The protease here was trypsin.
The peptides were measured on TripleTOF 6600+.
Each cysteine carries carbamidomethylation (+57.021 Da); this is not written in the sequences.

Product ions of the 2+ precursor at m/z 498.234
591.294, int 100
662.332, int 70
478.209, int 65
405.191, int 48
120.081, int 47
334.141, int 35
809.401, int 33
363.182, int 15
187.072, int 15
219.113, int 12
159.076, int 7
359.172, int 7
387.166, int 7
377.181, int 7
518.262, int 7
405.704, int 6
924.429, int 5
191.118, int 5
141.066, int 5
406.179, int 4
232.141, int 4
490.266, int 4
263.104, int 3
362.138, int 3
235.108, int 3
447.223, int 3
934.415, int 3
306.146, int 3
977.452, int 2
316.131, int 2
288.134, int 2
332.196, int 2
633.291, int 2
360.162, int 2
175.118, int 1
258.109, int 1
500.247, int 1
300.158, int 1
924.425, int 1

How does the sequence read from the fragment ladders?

The 2+ precursor ion, m/z 498.234, has neutral mass 994.453 Da.

y ladder as read from the C-terminus, with water plus a proton (19.018) as the base:
y1 175.118: +156.100 = R
y2 232.141: +57.023 = G
y3 363.182: +131.041 = M
y4 478.209: +115.027 = D
y5 591.294: +113.085 = L/I
y6 662.332: +71.038 = A
y7 809.401: +147.069 = F
y8 924.425: +115.024 = D
Last y ion to MH+: 71.04 = A

From a start of one proton (1.007), the b ions read from the N-terminal end:
b 187.072: +186.065 = a gap that may be W, or A + D, or E + G (this step gives no order)
b 334.141: +147.069 = F
b 518.262: +184.121 = a gap that may be A + L/I (this step gives no order)
b 633.291: +115.029 = D
MH+ less water exceeds the last b ion by 344.16, corresponding to an open gap

ADFAIDMGR matches; calculated mass 994.454 Da. The ladders do not distinguish L from I.

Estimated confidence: very high, 99%
Ions assigned:
175.118 → y1
232.141 → y2
363.182 → y3
478.209 → y4
591.294 → y5
662.332 → y6
809.401 → y7
924.425 → y8
187.072 → b2
334.141 → b3
518.262 → b5
633.291 → b6
316.131 → b3-H2O
387.166 → b4-H2O
159.076 → a2
306.146 → a3
490.266 → a5
191.118 → int FA-CO
219.113 → int FA
235.108 → int DF-CO
263.104 → int DF
300.158 → int AID
332.196 → int FAI
360.162 → int IDM
447.223 → int DFAI
120.081 → imm. F